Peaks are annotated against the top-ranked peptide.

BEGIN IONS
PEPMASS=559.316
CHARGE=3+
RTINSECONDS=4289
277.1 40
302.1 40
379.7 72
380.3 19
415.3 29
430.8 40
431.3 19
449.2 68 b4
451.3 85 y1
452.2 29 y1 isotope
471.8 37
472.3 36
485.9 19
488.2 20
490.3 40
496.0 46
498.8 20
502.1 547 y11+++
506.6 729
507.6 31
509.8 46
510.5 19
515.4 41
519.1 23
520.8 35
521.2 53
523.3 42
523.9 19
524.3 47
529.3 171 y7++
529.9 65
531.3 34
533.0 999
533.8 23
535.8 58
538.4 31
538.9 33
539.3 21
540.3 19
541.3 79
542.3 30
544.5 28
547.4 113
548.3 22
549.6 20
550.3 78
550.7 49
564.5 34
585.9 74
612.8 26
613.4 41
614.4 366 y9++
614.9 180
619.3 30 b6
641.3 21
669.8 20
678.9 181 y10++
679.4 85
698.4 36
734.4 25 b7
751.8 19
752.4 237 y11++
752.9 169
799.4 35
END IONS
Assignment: ATFEGIDIAAVHK(+304.21)
Estimated confidence: 0.99
Mods: a TMTpro tag on K13
Formula: C70[13C]7H123N17[15N]2O22
Calculated mass: 1674.9266 Da
Explained intensity: 30%
From protein: Dihydrolipoyl dehydrogenase (KY5_2165, A0A291Q6R6)
Species: Streptomyces formicae
Neutral mass: 1674.926 Da

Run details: This one is from Streptomyces formicae. Sample details: material: whole-cell biomass; medium: SFM agar; time: 5 days growth. Digestion was done with trypsin. Instrument = Orbitrap Eclipse; fragmentation = CID. MS2 resolution: low (0.5 m/z tolerance).